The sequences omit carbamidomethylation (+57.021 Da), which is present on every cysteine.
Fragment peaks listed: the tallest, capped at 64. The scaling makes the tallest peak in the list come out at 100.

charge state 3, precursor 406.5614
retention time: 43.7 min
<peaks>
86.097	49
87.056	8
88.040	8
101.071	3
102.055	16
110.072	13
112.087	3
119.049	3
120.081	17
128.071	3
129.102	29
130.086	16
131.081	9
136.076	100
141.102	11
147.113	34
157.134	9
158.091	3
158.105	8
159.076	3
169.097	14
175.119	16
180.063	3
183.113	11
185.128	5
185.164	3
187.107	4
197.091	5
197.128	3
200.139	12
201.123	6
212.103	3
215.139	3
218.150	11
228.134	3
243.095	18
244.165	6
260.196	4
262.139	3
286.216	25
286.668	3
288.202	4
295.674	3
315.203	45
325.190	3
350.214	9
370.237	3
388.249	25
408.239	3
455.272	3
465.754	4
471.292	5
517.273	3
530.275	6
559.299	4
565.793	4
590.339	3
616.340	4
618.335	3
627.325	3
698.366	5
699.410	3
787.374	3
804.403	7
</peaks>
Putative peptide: NLRAYEGVPAK
ID confidence: firm
Mods: none; Chemical formula: C54H88N16O16; Monoisotopic mass: 1216.6564 Da; Matched intensity: 60%; From protein: Large ribosomal subunit protein uL13 (rpl-13A, Q27389); Protein positions: 102-112; Taxon: Caenorhabditis elegans; Order taken from the database: N1-L2, R3-A4
Fragment assignments: 86.10 is imm. L/I; 87.06 is a1; 102.06 is imm. E; 112.09 is imm. R-NH3; 129.10 is y1-H2O; 130.09 is y1-NH3; 136.08 is imm. Y; 141.10 is internal-PA-CO; 147.11 is y1; 158.11 is y3 2+; 169.10 is internal-PA; 197.13 is internal-VP; 200.14 is a2; 201.12 is y2-NH3; 218.15 is y2; 228.13 is b2; 315.20 is y3; 325.19 is internal-GVPA; 455.27 is b4; 471.29 is y5; 590.34 is a5; 618.34 is b5; 787.37 is b7-NH3; 804.40 is b7

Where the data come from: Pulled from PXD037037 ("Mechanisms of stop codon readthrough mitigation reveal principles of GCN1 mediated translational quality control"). Organisms in this study: Caenorhabditis elegans and Homo sapiens. enzyme=trypsin. The measurements used Q Exactive HF as the mass spectrometer and HCD for fragmentation.